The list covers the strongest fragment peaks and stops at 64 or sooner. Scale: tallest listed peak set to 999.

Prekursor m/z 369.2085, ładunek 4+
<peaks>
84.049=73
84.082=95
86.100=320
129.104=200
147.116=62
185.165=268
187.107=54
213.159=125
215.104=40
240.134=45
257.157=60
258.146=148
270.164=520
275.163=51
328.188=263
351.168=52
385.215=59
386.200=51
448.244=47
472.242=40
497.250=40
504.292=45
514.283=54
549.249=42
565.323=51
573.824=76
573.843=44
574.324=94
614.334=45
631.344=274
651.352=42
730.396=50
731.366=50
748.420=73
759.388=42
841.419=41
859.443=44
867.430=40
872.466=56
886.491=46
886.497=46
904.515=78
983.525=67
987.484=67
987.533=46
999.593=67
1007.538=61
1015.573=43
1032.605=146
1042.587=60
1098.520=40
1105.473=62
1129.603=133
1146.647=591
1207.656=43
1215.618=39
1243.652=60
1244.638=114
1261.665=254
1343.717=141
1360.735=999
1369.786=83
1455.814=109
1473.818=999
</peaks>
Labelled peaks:
immonium K-NH3	84.082
y1-H2O	129.104
y1	147.116
a2	185.165
b2	213.159
internal-VD	215.104
y2-NH3	258.146
b7³⁺	275.163
b3	328.188
y3-NH3	386.200
y9-NH3²⁺	565.323
y9²⁺	573.824
y9²⁺+i	574.324
y10²⁺	631.344
y5	651.352
y6-H2O	730.396
y6-NH3	731.366
y7-H2O	886.491
y7	904.515
y8-NH3	1015.573
y8	1032.605
y9-NH3	1129.603
y9	1146.647
y10-H2O	1243.652
y10-NH3	1244.638
y10	1261.665
y11-NH3	1343.717
y11	1360.735
parent	1473.818
Candidates:
1. LVDNKRPFTQQK | 99%
Modified residues: none
Theoretical neutral mass: 1472.8100 Da
Explained intensity: 68%
Backbone bonds with an ion: 7 of 11
Neutral mass: 1472.805 Da
Order not fixed by the main ion series: R6-P7, F8-Q11

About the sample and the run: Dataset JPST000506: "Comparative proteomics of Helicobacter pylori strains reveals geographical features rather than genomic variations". Experimental condition: organism: Helicobacter pylori. Digested with trypsin.